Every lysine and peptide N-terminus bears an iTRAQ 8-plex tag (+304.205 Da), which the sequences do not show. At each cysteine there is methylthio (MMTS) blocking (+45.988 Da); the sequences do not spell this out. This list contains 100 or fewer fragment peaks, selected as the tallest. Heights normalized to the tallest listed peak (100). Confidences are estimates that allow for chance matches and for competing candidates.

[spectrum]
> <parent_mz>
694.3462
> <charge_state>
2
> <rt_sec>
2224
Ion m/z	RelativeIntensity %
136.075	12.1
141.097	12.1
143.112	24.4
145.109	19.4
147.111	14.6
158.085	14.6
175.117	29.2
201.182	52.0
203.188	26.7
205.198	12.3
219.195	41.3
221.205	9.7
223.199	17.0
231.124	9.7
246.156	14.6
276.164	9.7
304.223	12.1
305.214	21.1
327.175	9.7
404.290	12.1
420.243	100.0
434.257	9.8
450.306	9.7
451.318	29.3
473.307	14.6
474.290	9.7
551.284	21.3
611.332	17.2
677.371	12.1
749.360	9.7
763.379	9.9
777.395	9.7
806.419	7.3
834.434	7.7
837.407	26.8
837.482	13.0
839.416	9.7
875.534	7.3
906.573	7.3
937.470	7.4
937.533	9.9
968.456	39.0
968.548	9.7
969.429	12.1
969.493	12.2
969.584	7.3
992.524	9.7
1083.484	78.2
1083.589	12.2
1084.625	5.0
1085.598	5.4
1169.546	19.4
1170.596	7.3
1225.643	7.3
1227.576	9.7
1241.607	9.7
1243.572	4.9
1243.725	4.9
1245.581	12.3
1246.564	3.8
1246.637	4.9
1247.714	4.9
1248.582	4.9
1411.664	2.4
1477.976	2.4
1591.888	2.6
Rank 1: DMPETSFTR
Est. probability: 0.95
Runners-up: -
Calculated mass: 1386.6756 Da
Precursor mass error: +1.6 ppm
Explained intensity: 24%
Bond coverage: 4 of 8
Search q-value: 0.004
Protein match: Afadin (AFDN, P55196)
Protein positions: 205-213
Protein's organism: Homo sapiens
Peaks accounted for: 175.117 y1 | 276.164 y2 | 305.214 intact tag | 420.243 b1 | 551.284 b2 | 837.407 y7 | 968.456 y8

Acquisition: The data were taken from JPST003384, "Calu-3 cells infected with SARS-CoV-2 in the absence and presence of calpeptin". The specimen is from Homo sapiens. Conditions of this sample: strain: Calu-3; material: cells. The protein sample was treated with trypsin for digestion. MS/MS acquired on TripleTOF 5600.